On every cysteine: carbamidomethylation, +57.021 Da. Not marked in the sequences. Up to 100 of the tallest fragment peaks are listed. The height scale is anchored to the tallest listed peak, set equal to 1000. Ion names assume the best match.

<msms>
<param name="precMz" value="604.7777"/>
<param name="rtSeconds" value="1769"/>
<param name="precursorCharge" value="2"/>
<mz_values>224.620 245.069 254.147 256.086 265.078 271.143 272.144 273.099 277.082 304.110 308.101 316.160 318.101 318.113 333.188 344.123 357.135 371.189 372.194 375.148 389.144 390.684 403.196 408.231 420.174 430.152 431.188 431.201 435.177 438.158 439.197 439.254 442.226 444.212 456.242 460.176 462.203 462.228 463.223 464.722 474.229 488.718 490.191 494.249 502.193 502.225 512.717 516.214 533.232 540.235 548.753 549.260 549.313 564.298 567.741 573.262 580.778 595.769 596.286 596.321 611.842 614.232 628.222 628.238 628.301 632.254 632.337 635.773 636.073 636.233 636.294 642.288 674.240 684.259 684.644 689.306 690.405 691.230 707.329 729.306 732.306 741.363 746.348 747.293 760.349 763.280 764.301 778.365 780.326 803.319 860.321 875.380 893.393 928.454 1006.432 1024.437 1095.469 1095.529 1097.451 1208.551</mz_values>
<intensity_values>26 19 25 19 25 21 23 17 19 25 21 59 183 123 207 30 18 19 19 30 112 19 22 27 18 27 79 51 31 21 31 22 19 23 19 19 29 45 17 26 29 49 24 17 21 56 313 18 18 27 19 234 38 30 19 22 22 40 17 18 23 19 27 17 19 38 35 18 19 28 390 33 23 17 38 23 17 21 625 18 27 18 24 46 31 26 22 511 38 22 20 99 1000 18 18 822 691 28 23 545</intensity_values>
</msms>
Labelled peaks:
333.188 → y2+ +WK
462.228 → y3+ +E
549.260 → y4+ +S
636.294 → y5+ +S
707.329 → y6+ +A
778.365 → y7+ +A
893.393 → y8+ +D
1024.437 → y9+ +M
512.717 → y9++
1095.469 → y10+ +A
431.188 → b4+
502.225 → b5+ +A
573.262 → b6+ +A
316.160 → y2-NH3+
444.212 → y3-H2O+
760.349 → y7-H2O+
875.380 → y8-H2O+
1006.432 → y9-H2O+
642.288 → b7-H2O+
729.306 → b8-H2O+
403.196 → a4+
595.769 → prec-H2O++
1208.551 → prec+
304.110 → internal-SSE
375.148 → internal-ASSE
389.144 → internal-AMDA
490.191 → internal-SSEW
Top hit: IAMDAASSEWK (tentative, 50%); LAMDAASSEWK (tentative, 50%)
Precursor neutral mass: 1207.541 Da

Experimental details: Proteins were digested with trypsin.